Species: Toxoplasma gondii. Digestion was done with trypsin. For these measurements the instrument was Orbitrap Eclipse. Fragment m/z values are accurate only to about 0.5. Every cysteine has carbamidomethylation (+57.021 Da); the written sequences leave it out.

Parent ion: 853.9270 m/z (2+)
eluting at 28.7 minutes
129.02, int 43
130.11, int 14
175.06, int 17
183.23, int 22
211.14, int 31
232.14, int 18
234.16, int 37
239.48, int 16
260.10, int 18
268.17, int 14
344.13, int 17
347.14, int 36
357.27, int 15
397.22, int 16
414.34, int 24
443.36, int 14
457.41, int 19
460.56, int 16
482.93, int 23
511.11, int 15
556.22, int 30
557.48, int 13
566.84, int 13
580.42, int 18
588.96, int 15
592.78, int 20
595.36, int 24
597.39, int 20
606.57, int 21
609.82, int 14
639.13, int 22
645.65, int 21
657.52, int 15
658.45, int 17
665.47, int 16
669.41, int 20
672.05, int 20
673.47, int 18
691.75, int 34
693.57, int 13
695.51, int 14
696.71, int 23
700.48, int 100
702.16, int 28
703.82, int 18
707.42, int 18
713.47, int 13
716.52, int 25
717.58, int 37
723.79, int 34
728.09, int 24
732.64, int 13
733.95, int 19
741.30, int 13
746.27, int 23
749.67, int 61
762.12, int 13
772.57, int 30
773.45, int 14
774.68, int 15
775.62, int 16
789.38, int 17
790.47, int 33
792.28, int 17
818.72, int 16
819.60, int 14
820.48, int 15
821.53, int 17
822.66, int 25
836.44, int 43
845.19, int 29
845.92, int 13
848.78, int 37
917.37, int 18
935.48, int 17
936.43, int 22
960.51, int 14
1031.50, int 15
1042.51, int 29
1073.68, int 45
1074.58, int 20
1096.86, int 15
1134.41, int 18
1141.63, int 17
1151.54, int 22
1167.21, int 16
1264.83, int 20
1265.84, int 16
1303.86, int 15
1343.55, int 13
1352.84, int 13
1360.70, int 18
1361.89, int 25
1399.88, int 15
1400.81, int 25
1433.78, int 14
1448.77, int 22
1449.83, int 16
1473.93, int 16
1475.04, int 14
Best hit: KGASVLTDGSDEEAISK, probability 99%
Elemental formula: C70H119N19O30 | Bonds covered: 8 of 16 | Protein: Fumarate hydratase (TGME49_267330, S8EVV6) | Residues: 347-363 | Species: Toxoplasma gondii | Observed mass: 1705.839 Da
Peak identities: 129.02: y1-H2O, 234.16: y2, 344.13: b4, 347.14: y3, 443.36: b5, 556.22: b6, 657.52: b7, 772.57: b8, 773.45: b8 13C, 845.19: prec-H2O²⁺, 917.37: y9-H2O, 935.48: y9, 1031.50: b11, 1134.41: y11-NH3, 1151.54: y11, 1343.55: b14-NH3, 1360.70: b14